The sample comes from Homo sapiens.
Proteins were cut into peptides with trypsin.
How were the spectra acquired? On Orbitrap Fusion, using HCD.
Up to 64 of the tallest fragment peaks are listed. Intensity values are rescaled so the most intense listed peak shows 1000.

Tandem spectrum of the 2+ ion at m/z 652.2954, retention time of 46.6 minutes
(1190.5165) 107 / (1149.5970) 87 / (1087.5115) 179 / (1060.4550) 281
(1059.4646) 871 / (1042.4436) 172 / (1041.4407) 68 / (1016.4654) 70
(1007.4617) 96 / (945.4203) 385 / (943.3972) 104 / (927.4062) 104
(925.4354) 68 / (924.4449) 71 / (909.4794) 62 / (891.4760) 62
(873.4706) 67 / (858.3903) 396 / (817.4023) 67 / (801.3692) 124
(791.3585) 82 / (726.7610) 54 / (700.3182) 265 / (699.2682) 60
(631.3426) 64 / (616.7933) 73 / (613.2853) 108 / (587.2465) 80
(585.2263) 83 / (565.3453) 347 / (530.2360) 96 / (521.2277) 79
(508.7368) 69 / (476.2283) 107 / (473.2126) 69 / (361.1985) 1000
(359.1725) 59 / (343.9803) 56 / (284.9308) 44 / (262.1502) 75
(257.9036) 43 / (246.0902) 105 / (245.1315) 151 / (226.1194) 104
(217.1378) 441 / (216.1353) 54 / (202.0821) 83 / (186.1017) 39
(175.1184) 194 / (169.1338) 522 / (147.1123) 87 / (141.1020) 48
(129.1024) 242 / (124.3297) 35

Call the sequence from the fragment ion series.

The precursor ion at m/z 652.2954 carries charge 2+, so its neutral mass is 1302.576 Da.

For the y series, read from the C-terminus and start from water plus a proton (19.018):
y1 175.1184: +156.1006 = R
y2 361.1985: +186.0801 = W
y3 476.2283: +115.0298 = D
y4 613.2853: +137.0570 = H
y5 700.3182: +87.0329 = S
y6 801.3692: +101.0510 = T
y7 858.3903: +57.0211 = G
y8 945.4203: +87.0300 = S
y9 1059.4646: +114.0443 = N
y10 1190.5165: +131.0519 = M
Between the last y ion and the whole peptide (MH+): 113.07 = L/I

b ions in order from the N-terminus, measured from a proton (1.007):
b2 245.1315: +244.1242 = a gap, perhaps F + P, or L/I + M
b3 359.1725: +114.0410 = N
b? 943.3972: +584.2247 = a gap (residues unknown)
Last b -> MH+ - H2O (whole peptide): 342.18 = a gap, perhaps R + W

The peptide LMNSGTSHDWR is the match, with a theoretical mass of 1302.578 Da. The mass differences alone cannot distinguish L from I.

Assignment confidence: 99%
Fragment assignments:
* 175.1184 = y1
* 202.0821 = int(NS)
* 217.1378 = a2
* 245.1315 = b2
* 246.0902 = int(MN)
* 359.1725 = b3
* 361.1985 = y2
* 473.2126 = y8^2
* 476.2283 = y3
* 521.2277 = y9-H2O^2
* 530.2360 = y9^2
* 587.2465 = b6-NH3
* 613.2853 = y4
* 700.3182 = y5
* 801.3692 = y6
* 858.3903 = y7
* 927.4062 = y8-H2O
* 943.3972 = b9
* 945.4203 = y8
* 1041.4407 = y9-H2O
* 1042.4436 = y9-NH3
* 1059.4646 = y9
* 1190.5165 = y10